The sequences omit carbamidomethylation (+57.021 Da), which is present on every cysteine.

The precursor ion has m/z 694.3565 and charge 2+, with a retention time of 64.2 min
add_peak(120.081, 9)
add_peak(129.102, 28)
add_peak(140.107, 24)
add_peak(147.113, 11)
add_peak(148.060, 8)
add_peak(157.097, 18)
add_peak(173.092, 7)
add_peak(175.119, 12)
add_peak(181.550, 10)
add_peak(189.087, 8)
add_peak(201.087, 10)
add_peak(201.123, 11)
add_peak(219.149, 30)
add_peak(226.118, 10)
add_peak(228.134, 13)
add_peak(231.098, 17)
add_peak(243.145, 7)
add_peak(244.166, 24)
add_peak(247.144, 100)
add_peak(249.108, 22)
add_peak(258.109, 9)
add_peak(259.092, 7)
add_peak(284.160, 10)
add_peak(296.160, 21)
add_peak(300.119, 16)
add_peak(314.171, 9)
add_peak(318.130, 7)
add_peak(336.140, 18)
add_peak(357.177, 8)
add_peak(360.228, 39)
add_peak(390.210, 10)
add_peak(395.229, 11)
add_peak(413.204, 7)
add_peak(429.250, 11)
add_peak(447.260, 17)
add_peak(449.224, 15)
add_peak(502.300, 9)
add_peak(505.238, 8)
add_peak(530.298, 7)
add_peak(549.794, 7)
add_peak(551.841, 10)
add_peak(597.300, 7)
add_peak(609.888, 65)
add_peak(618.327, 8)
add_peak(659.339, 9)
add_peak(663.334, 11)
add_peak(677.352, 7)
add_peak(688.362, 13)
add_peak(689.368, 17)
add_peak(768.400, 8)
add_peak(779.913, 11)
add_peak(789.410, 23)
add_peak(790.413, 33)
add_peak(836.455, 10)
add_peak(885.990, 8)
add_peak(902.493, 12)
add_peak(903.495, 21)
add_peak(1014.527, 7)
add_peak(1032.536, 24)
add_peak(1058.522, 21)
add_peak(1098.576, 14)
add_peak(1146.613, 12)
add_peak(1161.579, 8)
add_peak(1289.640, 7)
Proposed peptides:
1. VGAEELTADQNLK - strong, 90%
Modified residues: none
Formula: C58H98N16O23
Bonds covered: 8 of 12
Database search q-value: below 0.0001
Protein match: Ribosomal RNA processing protein 1 homolog A (RRP1, P56182)
Protein positions: 180-192
Measured neutral mass: 1386.698 Da
Explained peaks: 147.113 y1 +K | 502.300 y4 +QNL | 688.362 y6 +AD | 789.410 y7 +T | 902.493 y8 +L | 157.097 b2 +VG | 228.134 b3 +A | 357.177 b4 +E | 129.102 a2

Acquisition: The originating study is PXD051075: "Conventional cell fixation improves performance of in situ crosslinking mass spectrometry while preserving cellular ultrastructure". Species listed for the study: Escherichia coli and Homo sapiens. Recorded for this sample: strain: A549; material: cells; treatment: 4% formaldehyde fixation; dose: 1 mM labeling reagent; time: 30 min labeling; medium: Ham's F-12K with 10% FBS. The digesting enzyme was trypsin. Spectra were recorded on Orbitrap Eclipse using HCD fragmentation.